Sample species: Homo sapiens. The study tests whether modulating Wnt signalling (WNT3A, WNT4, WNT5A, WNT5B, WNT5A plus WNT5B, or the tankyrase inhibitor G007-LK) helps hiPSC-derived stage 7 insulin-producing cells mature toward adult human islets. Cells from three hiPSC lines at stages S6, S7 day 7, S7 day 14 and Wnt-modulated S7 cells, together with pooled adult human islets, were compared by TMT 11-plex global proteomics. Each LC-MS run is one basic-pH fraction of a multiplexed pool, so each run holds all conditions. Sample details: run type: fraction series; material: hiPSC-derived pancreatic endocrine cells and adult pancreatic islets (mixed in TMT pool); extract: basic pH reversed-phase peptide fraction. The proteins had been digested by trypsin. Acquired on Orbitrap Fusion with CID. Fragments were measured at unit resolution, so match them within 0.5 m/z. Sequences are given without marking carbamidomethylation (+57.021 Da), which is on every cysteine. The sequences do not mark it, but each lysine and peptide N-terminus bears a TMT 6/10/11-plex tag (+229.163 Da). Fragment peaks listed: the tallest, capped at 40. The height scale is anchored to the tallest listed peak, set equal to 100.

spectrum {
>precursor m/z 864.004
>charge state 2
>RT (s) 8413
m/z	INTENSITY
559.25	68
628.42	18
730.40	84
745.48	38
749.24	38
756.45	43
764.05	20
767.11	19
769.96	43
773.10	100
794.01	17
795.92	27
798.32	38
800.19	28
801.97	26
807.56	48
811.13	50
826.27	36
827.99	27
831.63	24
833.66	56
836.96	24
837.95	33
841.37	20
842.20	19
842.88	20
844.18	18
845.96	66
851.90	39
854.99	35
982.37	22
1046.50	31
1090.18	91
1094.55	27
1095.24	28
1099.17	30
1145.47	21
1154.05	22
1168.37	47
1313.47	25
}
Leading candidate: ALTIQLLADAQQGR
Est. probability: 0.90
Also possible: n/a
Mods: only the fixed ones; Matched intensity: 18%; Backbone bonds with an ion: 5 of 13; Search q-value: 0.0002; Source protein: E3 ubiquitin-protein ligase TRIM71 (TRIM71, Q2Q1W2); Protein positions: 323-336; Precursor neutral mass: 1725.993 Da; Order not fixed by the main ion series: A1-L2, T3-I4, A8-D9, A10-R14
Peak identities: 559.25 = y5; 756.45 = b5; 745.48 = y7; 854.99 = parent-H2O^2; 1313.47 = y12; 982.37 = b7; 841.37 = y8-NH3 or a6; 628.42 = b4